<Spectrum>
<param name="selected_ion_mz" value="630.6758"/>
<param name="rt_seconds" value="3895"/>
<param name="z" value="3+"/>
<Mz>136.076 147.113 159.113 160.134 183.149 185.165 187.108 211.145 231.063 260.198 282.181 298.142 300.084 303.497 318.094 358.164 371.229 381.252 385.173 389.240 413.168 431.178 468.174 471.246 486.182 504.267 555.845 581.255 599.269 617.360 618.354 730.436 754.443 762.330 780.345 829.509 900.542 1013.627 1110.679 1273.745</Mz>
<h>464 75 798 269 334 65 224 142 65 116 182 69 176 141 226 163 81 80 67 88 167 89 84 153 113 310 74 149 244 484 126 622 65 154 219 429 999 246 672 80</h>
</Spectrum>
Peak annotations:
* 900.542 = y8
* 159.113 = a2
* 1110.679 = y10
* 730.436 = y6
* 136.076 = Y immonium
* 829.509 = y7
* 183.149 = int PI-CO
* 504.267 = y4
* 1013.627 = y9
* 599.269 = b6-H2O
* 318.094 = int DDS
* 187.108 = b2
* 780.345 = b7
* 282.181 = int PIA
* 300.084 = int DDS-H2O
* 358.164 = int IDE
* 762.330 = b7-H2O
* 471.246 = int LIDE
* 211.145 = int PI
* 260.198 = y2
* 486.182 = b5-H2O
* 431.178 = int DDSL
* 389.240 = y3
* 371.229 = y3-H2O
* 381.252 = int PIAV
* 1273.745 = y11
* 147.113 = y1
* 555.845 = y10^2+
* 231.063 = int DD
Possible peptides:
#1 SVDDSLYPIAVLIDELK (99%)
PTMs: none
Elemental formula: C86H140N18O29
Precursor mass error: +1.2 ppm
Share of listed intensity explained: 82%
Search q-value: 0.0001
Source protein: Serine/threonine-protein phosphatase PP2A 65 kDa regulatory subunit (Pp2A-29B, P36179)
Position in protein: 7-23
Species: Drosophila melanogaster

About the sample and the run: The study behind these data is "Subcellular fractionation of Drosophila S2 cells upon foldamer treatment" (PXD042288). This one is from Drosophila melanogaster. Sample details: material: cultured cells; medium: Schneider's Drosophila medium; time: 48 h. Protein digestion was performed with trypsin. Fragmentation was carried out by HCD, with Q Exactive HF as the instrument.